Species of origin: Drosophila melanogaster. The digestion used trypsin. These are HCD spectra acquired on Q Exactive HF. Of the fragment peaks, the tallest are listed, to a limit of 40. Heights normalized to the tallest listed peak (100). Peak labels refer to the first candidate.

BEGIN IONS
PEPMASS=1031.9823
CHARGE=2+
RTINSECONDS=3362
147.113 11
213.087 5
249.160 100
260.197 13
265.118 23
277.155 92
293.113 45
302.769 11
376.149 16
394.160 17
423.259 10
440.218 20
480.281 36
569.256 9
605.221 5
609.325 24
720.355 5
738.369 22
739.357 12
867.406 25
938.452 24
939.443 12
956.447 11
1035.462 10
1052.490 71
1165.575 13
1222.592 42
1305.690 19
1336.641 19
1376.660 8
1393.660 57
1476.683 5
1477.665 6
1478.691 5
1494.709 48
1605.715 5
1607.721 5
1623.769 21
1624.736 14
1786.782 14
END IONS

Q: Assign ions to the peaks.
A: 147.113: y1 +K | 260.197: y2 +L | 423.259: y3 +Y | 480.281: y4 +G | 609.325: y5 +E | 738.369: y6 +E | 867.406: y7 +E | 938.452: y8 +A | 1052.490: y9 +N | 1165.575: y10 +I | 1222.592: y11 +G | 1336.641: y12 +N | 1393.660: y13 +G | 1494.709: y14 +T | 277.155: b2 +YL | 440.218: b3 +Y | 569.256: b4 +E | 720.355: y6-H2O | 1035.462: y9-NH3 | 1476.683: y14-H2O | 249.160: a2 | 265.118: internal YE-CO | 293.113: internal YE | 376.149: internal YET-H2O | 394.160: internal YET

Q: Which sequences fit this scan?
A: YLYETGNGINAEEEGYLK 0.99